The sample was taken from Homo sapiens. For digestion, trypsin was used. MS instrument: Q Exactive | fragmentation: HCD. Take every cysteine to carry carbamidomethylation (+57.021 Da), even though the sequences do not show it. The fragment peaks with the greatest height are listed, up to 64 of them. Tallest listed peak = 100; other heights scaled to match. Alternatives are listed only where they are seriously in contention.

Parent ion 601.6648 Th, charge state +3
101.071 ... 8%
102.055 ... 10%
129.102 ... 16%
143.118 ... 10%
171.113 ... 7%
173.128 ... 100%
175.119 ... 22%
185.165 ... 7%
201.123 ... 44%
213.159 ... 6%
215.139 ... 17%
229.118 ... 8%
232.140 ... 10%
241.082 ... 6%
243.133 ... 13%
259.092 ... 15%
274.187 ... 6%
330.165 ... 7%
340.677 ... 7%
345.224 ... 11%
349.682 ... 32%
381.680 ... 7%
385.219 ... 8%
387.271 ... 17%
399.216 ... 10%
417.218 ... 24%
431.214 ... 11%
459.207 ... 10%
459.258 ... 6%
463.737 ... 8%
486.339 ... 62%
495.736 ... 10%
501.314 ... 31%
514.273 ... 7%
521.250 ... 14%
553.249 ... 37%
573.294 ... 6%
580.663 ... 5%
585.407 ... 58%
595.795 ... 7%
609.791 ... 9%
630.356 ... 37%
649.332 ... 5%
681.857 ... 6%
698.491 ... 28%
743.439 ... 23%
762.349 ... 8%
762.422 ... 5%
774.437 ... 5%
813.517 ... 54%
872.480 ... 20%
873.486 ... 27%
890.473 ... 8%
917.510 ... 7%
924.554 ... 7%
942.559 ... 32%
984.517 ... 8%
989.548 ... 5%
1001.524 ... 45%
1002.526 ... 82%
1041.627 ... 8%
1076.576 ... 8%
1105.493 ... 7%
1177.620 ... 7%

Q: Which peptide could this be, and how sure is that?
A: NKRDTM(+15.99)VEDLVVLVR
Confidence: 0.99

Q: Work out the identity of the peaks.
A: 102.055 [immonium E] | 175.119 [y1] | 274.187 [y2] | 381.680 [b6 2+] | 387.271 [y3] | 431.214 [b7 2+] | 486.339 [y4] | 495.736 [b8 2+] | 514.273 [b4] | 553.249 [b9 2+] | 585.407 [y5] | 609.791 [b10 2+] | 698.491 [y6] | 762.349 [b6] | 813.517 [y7] | 924.554 [y8-H2O] | 942.559 [y8] | 1041.627 [y9] | 1105.493 [b9]

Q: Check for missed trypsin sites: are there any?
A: Yes, 2: after K2 and R3.

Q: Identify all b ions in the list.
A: b4, b6, b7, b8, b9 and b10.